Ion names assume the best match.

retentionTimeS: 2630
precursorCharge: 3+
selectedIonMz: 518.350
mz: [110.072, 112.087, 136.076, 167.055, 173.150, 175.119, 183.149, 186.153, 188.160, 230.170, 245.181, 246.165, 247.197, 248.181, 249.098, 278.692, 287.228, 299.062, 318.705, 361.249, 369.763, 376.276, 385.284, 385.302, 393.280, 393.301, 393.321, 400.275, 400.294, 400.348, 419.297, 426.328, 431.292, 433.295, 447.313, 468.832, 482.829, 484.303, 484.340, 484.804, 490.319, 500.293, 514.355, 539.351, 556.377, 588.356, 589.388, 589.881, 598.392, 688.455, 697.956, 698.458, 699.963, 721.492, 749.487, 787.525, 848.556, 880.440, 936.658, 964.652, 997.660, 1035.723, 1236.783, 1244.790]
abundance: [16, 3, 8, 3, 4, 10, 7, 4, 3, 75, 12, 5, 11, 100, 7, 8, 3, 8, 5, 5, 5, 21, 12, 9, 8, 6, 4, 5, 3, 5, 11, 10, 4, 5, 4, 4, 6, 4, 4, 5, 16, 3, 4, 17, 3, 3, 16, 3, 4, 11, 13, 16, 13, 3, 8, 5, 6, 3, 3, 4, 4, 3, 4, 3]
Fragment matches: 376.276 y1 +K(tmt); 490.319 y2 +N; 589.388 y3 +V; 688.455 y4 +V; 787.525 y5 +V; 997.660 y7 +PI; 400.275 b2 +(tmt)-GL; 556.377 b3 +R; 278.692 b3(2+); 433.295 b6(2+) +PIV; 964.652 b7 +V; 482.829 b7(2+); 539.351 b3-NH3; 318.705 b4-NH3(2+); 749.487 b5-NH3; 848.556 b6-NH3; 936.658 a7; 112.087 R-NH3 immonium; 230.170 whole tag
ID: (tmt)-GLRPIVVVNK(tmt) (0.99)
Share of listed intensity explained: 36%; Residues whose order the peaks leave open: G1-L2, P4-I5

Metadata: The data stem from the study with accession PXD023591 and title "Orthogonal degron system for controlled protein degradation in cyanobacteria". organism=Synechococcus elongatus PCC 7942 = FACHB-805. Protease for the digest: trypsin.